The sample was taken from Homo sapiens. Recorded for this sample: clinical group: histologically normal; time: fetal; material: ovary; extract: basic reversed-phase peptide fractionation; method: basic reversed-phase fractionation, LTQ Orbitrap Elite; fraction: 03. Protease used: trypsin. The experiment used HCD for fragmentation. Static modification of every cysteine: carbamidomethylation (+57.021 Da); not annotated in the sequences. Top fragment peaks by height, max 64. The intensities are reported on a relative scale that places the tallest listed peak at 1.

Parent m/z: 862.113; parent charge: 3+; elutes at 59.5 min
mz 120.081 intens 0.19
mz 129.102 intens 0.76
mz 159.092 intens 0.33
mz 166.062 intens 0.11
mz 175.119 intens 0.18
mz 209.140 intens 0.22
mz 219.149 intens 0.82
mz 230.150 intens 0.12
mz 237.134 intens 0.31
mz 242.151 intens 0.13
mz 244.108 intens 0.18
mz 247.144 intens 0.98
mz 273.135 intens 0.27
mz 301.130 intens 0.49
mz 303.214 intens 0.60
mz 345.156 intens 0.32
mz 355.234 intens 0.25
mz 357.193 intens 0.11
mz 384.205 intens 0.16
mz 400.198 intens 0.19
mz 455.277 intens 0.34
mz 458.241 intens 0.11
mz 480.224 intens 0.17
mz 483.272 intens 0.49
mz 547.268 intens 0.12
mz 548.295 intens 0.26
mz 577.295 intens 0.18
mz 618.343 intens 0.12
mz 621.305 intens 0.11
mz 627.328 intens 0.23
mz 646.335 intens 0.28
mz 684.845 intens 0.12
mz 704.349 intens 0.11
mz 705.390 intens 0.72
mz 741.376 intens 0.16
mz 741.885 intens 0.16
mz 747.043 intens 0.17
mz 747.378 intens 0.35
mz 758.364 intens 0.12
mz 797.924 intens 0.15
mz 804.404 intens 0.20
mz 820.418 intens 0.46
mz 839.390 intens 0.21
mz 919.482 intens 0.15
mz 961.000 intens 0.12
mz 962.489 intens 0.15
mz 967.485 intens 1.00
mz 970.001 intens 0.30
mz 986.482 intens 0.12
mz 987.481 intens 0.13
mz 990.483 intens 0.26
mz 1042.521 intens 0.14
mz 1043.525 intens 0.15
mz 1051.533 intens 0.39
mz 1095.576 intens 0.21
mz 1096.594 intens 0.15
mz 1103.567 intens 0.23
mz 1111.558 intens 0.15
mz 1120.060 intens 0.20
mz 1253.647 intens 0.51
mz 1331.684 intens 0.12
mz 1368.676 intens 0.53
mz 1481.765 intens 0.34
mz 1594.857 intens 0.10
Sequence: VFVHYTGWLLDGTKFDSSLDRK
Match confidence: very strong
Modifications: none
Share of listed intensity explained: 88%
From protein: Peptidyl-prolyl cis-trans isomerase FKBP4 (FKBP4, Q02790)
Location: 53-74
Order not fixed by the main ion series: V1-F2, G12-T13, S17-D20, R21-K22
Peak annotations: 120.08 immonium F | 129.10 y1-H2O | 159.09 immonium W | 209.14 internal VH-CO | 219.15 a2 | 230.15 internal TK | 237.13 internal VH | 244.11 internal GW | 247.14 b2 | 273.14 internal HY-CO | 301.13 internal HY | 303.21 y2 | 345.16 internal TGW | 357.19 internal GWL | 384.21 internal FVH | 400.20 internal VHY | 455.28 a4 | 458.24 internal TGWL | 483.27 b4 | 547.27 internal FVHY | 548.30 y9++ | 618.34 a5 | 627.33 y11++ | 646.34 b5 | 684.85 y12++ | 705.39 y6 | 741.38 y13++ | 741.89 y13++ 13C | 747.04 y19+++ | 747.38 b6 | 797.92 y14++ | 804.40 b7 | 820.42 y7 | 919.48 y16++ | 961.00 y17-H2O++ | 962.49 a8 | 967.49 y8 | 970.00 y17++ | 990.48 b8 | 1042.52 y18-H2O++ | 1051.53 y18++ | 1095.58 y9 | 1103.57 b9 | 1111.56 y19-NH3++ | 1120.06 y19++ | 1253.65 y11 | 1331.68 b11 | 1368.68 y12 | 1481.77 y13 | 1594.86 y14